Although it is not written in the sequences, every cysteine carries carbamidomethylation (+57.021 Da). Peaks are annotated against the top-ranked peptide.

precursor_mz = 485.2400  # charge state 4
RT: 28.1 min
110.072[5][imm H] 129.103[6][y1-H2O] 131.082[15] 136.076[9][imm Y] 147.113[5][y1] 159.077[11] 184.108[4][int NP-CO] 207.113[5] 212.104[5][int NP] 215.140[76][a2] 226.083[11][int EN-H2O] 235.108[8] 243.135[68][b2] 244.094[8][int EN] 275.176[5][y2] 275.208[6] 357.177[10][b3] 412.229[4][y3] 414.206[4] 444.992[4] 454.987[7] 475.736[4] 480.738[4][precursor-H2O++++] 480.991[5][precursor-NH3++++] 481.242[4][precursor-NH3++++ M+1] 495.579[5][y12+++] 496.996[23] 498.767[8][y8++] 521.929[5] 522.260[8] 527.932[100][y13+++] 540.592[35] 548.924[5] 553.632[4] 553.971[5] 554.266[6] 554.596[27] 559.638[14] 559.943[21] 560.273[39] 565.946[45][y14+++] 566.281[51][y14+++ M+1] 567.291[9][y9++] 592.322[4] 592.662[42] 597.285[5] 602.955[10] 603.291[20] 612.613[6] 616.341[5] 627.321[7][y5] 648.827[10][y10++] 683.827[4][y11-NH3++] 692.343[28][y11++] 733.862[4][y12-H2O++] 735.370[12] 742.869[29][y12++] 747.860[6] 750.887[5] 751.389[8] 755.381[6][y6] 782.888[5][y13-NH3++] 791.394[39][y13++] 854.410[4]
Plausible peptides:
1) LENPTSYHLQQSQHQK (very likely)
Mods: none
Elemental formula: C83H128N26O28
Cleavages seen: 12 of 15
Protein match: Transcription factor EB (TFEB, P19484)
Species: Homo sapiens
Neutral mass: 1936.931 Da

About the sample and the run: Organism(s): Homo sapiens. Fragmentation by HCD.